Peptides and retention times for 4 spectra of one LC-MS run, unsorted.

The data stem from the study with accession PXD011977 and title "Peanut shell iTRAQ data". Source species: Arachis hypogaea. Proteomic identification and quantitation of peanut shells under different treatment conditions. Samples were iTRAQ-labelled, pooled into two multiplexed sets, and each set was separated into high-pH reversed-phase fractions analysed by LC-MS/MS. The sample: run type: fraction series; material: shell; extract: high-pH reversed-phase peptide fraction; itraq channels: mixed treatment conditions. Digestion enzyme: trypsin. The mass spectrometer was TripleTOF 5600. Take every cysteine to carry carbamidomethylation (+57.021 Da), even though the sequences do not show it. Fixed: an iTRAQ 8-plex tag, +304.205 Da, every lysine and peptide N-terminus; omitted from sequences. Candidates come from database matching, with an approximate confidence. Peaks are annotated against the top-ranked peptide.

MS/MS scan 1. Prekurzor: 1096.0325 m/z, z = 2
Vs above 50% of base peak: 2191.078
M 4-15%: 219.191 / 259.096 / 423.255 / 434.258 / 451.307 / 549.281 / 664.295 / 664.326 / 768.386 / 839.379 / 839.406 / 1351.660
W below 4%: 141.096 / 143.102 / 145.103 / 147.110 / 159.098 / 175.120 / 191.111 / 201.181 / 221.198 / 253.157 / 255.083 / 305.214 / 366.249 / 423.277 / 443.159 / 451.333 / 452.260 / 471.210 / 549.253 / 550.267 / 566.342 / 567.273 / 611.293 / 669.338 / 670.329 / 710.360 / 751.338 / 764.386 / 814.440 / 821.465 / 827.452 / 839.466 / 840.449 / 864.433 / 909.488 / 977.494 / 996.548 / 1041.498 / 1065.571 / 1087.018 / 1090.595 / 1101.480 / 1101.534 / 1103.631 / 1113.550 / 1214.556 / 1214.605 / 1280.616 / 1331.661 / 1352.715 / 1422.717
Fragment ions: 175.120 y1, 305.214 intact tag, 434.258 b1, 549.281 b2, 611.293 y5, 710.360 y6, 751.338 b4, 764.386 y13^2, 839.406 y7, 864.433 b5, 977.494 b6, 1090.595 b7, 1214.605 y10, 1352.715 b9, 1422.717 y12-18, 2191.078 precursor
Best hit: EN(+0.98)N(+0.98)SLLIFDEVMTGFR
Confidence in the match: firm, 99%
Retention time: 59.3 min

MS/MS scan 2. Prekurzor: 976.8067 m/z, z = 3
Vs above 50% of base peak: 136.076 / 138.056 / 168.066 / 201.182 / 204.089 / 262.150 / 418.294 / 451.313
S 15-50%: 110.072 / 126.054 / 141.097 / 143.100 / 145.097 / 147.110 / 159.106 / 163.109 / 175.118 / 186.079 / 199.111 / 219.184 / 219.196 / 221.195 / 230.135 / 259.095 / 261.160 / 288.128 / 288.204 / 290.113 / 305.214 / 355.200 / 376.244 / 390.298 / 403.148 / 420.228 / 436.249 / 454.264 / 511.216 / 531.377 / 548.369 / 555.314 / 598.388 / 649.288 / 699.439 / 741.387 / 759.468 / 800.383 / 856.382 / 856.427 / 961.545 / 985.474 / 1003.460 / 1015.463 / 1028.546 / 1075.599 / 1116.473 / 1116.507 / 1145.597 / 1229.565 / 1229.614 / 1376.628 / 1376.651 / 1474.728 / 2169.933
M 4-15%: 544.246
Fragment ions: 110.072 immonium H, 136.076 immonium Y, 175.118 y1, 262.150 y2, 305.214 intact tag, 390.298 a1, 418.294 b1, 531.377 b2, 961.545 b6, 1075.599 b7, 1116.507 y9, 1229.565 y10, 1376.651 y11, 2169.933 y18
Best hit: IIIDSN(+0.98)NNPEHFLTTNPYYDSR
Confidence in the match: good, 90%
Retention time: 37.4 min

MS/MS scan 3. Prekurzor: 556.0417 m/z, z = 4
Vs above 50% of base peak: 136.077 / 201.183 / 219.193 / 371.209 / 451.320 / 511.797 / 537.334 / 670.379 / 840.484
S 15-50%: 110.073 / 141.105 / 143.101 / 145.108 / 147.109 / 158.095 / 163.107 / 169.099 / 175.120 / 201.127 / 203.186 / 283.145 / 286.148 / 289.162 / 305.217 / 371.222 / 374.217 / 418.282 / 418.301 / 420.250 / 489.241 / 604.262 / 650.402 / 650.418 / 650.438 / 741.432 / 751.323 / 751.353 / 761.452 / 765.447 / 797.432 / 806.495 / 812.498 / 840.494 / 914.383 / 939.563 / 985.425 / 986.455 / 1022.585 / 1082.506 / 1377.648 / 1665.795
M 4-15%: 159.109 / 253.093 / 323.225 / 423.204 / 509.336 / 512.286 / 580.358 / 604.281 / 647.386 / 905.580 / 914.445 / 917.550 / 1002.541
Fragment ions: 110.073 immonium H, 136.077 immonium Y, 158.095 y1-17, 169.099 PA internal, 175.120 y1, 253.093 HD internal, 286.148 y2-17, 371.209 b4^2, 374.217 y3, 418.301 b1, 489.241 y4, 511.797 b7-18^2, 604.262 y5, 670.379 b3, 741.432 b4, 751.323 y6, 840.484 b5, 914.383 y7, 939.563 b6, 985.425 y8, 1022.585 b7-18, 1082.506 y9
Best hit: IHDAVVTVPAYFN(+0.98)DAQR
Confidence in the match: firm, 99%
Retention time: 28.7 min

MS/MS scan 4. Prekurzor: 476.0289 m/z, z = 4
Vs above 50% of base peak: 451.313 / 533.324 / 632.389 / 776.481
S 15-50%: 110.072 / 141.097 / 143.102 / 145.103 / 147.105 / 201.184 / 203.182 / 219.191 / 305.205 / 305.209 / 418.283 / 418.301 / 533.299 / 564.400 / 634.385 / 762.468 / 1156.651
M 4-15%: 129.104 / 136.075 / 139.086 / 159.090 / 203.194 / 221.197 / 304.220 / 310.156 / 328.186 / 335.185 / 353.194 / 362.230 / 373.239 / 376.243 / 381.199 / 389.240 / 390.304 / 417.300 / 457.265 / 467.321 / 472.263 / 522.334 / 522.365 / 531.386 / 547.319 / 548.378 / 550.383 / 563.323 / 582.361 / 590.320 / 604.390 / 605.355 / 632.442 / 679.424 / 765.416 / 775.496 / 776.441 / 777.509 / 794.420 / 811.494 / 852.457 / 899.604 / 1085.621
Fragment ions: 110.072 immonium H, 305.209 intact tag, 328.186 DVL internal, 390.304 a1, 418.301 b1, 451.313 y1, 533.324 b2, 563.323 b8^2, 564.400 y2, 604.390 a3, 632.389 b3, 679.424 y3, 776.481 y4, 1085.621 y7, 1156.651 y8
Best hit: LDVLAATHPN(+0.98)LK
Confidence in the match: firm, 99%
Retention time: 26.0 min